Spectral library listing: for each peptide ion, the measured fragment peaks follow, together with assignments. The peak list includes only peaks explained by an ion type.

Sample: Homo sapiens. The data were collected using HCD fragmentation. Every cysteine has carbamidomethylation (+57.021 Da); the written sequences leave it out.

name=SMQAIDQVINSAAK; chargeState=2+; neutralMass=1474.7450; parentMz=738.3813
|MZ|norm. int.|Annotation|
|---|---|---|
|129.1024|5597|y1-18|
|130.0866|2043|y1-17|
|147.1127|3940|y1|
|191.0850|3413|a2|
|201.1232|1527|y2-17|
|218.1490|1133|y2|
|219.0795|2410|b2|
|272.1608|788|y3-17|
|289.1871|919|y3|
|313.1856|1037|int(QAI)|
|343.1598|872|int(DQV)|
|347.1378|4921|b3|
|376.2203|1530|y4|
|418.1751|5377|b4|
|428.2133|903|int(QAID)|
|490.2623|3373|y5|
|603.3491|4117|y6|
|620.3373|1837|y12-18^2+|
|813.4540|1200|y8-17|
|830.4719|2705|y8|
|928.4689|794|y9-17|
|945.4994|9999|y9|
|1058.5852|5735|y10|
|1129.6187|6132|y11|
|1240.6542|1258|y12-17|
P(correct): 99%

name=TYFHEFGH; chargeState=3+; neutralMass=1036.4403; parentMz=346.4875
|MZ|norm. int.|Annotation|
|---|---|---|
|102.0552|261|imm(E)|
|110.0712|8334|imm(H)|
|120.0806|8651|imm(F)|
|136.0753|9999|imm(Y)|
|156.0763|5737|y1|
|195.0882|157|y2-18|
|213.0978|2384|y2|
|237.1225|7099|a2|
|247.1056|149|b2-18|
|257.1379|978|int(FH-28)|
|265.1161|269|b2|
|267.1072|954|int(HE)|
|283.1436|2912|int(YF-28)|
|285.1334|2932|int(FH)|
|304.6326|233|y5-18^2+|
|311.1366|231|int(YF)|
|313.6368|9989|y5^2+|
|360.1667|2008|y3|
|378.1663|611|y6-18^2+|
|387.1709|6030|y6^2+|
|396.1647|300|int(FHE-18)|
|414.1774|1034|int(FHE)|
|448.1959|900|int(YFH)|
|459.6939|196|y7-18^2+|
|468.7032|2226|y7^2+|
|471.1971|2329|y4-18|
|489.2076|2500|y4|
|626.2651|2179|y5|
|773.3311|309|y6|
P(correct): 99%